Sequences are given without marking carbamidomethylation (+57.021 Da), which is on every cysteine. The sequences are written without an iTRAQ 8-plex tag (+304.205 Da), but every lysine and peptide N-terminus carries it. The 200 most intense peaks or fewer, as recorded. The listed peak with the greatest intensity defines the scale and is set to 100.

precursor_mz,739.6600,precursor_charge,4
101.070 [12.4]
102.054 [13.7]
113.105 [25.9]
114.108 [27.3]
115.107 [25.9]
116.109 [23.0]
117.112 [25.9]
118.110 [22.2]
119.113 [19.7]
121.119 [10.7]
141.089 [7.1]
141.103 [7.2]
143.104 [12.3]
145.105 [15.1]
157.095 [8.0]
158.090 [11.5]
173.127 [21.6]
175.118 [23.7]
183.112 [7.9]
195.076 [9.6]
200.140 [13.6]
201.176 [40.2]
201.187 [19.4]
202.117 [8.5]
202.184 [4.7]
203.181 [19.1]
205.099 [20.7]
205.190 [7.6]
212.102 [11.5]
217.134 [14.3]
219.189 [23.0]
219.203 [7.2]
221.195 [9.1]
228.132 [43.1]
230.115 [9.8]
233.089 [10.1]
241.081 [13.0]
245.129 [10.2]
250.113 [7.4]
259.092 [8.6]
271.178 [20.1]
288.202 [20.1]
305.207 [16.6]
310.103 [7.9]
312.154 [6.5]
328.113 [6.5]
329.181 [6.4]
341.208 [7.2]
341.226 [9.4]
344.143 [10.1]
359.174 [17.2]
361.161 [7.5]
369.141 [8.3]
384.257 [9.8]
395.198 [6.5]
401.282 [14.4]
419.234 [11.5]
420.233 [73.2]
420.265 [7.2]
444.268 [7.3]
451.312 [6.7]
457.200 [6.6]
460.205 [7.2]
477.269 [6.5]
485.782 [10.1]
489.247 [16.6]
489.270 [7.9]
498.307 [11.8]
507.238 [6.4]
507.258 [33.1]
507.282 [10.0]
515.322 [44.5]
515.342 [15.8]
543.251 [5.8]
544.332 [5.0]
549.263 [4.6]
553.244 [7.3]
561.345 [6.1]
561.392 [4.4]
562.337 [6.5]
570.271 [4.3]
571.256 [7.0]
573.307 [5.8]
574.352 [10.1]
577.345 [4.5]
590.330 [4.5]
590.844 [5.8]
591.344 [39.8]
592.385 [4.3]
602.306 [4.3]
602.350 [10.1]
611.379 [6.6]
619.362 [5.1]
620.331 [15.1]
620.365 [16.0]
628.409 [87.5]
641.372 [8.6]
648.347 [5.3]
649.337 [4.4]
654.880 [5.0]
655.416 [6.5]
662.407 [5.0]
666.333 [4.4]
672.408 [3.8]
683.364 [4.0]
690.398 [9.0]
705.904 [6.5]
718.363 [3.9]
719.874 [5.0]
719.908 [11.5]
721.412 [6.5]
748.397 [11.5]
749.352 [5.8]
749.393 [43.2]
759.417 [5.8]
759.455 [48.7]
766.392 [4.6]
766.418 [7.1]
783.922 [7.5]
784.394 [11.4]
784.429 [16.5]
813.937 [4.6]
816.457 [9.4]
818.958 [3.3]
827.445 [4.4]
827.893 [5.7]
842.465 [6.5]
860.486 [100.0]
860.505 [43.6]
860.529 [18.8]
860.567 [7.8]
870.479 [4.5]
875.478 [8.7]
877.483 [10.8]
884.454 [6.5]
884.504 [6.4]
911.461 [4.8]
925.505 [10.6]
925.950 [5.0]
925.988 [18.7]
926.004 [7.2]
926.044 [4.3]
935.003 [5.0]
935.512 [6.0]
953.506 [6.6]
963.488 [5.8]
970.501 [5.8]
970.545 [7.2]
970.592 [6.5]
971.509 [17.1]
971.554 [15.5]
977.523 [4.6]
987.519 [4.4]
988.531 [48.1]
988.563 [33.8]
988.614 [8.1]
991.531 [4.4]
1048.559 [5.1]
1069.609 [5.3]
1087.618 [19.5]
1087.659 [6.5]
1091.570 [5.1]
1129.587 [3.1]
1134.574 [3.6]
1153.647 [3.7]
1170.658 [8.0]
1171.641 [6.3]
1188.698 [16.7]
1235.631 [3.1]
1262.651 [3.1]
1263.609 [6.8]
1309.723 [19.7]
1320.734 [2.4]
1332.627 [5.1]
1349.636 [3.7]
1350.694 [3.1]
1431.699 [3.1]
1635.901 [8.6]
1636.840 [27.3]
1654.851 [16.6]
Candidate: DSLEKQEESITVQTMINILR (confident)
Cleavages seen: 17 of 19
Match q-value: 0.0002
Species: Rattus norvegicus
Measured neutral mass: 2954.611 Da
Order not shown by the fragments: S2-L3, Q6-E7
Labelled peaks:
mz,ion
175.118,y1
288.202,y2
401.282,y3
515.322,y4
628.409,y5
759.455,y6
860.505,y7
988.563,y8
1087.618,y9
1188.698,y10
759.417,y13 2+
420.233,b1
620.365,b3
749.393,b4
591.344,b5 2+
719.908,b7 2+
784.429,b8 2+
1654.851,b9
935.003,b11 2+
1048.559,b13 2+
158.090,y1-NH3
271.178,y2-NH3
384.257,y3-NH3
498.307,y4-NH3
611.379,y5-NH3
970.545,y8-H2O
485.782,y8-H2O 2+
1069.609,y9-H2O
1170.658,y10-H2O
1171.641,y10-NH3
489.270,b2-H2O
602.350,b3-H2O
1636.840,b9-H2O
875.478,b10-H2O 2+
925.988,b11-H2O 2+
200.140,internal VQ-CO
217.134,internal MI-CO
228.132,internal VQ
241.081,internal EE-H2O
245.129,internal MI
259.092,internal EE
329.181,internal TVQ
359.174,internal MIN
101.070,Q immonium
102.054,E immonium
113.105,reporter ion
114.108,reporter ion
115.107,reporter ion
116.109,reporter ion
117.112,reporter ion
118.110,reporter ion
119.113,reporter ion
121.119,reporter ion
935.512,b11 2+ 13C

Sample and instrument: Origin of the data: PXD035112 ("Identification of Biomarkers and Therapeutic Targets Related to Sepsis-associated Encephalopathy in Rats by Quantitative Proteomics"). The analysed material came from Rattus norvegicus. The peptides result from digestion with trypsin. What were the spectra measured on? TripleTOF 5600.